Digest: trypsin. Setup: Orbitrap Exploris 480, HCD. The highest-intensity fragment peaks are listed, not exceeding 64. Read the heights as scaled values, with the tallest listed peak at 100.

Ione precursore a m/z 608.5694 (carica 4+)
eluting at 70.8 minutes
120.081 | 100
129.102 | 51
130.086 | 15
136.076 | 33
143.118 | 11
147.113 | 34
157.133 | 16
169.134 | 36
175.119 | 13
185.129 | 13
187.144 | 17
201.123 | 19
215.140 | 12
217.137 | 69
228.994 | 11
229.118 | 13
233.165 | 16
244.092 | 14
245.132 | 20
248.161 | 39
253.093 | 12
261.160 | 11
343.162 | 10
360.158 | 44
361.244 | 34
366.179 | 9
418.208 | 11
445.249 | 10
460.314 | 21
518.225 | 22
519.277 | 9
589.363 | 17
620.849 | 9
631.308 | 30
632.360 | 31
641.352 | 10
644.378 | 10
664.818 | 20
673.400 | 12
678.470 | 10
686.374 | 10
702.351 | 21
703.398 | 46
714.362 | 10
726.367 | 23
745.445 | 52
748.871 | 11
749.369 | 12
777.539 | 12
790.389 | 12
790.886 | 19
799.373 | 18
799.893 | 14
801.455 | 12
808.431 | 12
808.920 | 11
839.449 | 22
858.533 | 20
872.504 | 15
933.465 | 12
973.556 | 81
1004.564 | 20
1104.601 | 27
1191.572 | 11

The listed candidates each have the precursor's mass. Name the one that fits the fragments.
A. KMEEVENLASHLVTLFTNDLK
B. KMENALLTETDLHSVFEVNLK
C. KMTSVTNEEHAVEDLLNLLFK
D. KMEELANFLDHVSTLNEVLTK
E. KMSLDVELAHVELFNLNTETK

KMEELANFLDHVSTLNEVLTK, labeled D. A count of matched b and y ions gives 2 for A, 2 for B, 1 for C, 14 for D and 2 for E.

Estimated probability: 0.99
Assignments: 120.081 is immonium F; 129.102 is y1-H2O; 130.086 is y1-NH3; 147.113 is y1; 248.161 is y2; 343.162 is b6-NH3++; 361.244 is y3; 366.179 is LDH internal; 460.314 is y4; 518.225 is b4; 620.849 is y11++; 631.308 is b5; 664.818 is b11++; 686.374 is y6-NH3; 702.351 is b6; 703.398 is y6; 714.362 is b12++; 748.871 is b13-H2O++; 749.369 is b13-H2O++ 13C; 799.373 is b7-NH3; 808.431 is y14++; 1004.564 is y9; 1191.572 is b10
Likely also present: IMDIIIDAVSK/2 at m/z 609.34, with 245.132 is b2; 360.158 is b3; 519.277 is y5; 632.360 is y6; 745.445 is y7; 858.533 is y8; 973.556 is y9; 1104.601 is y10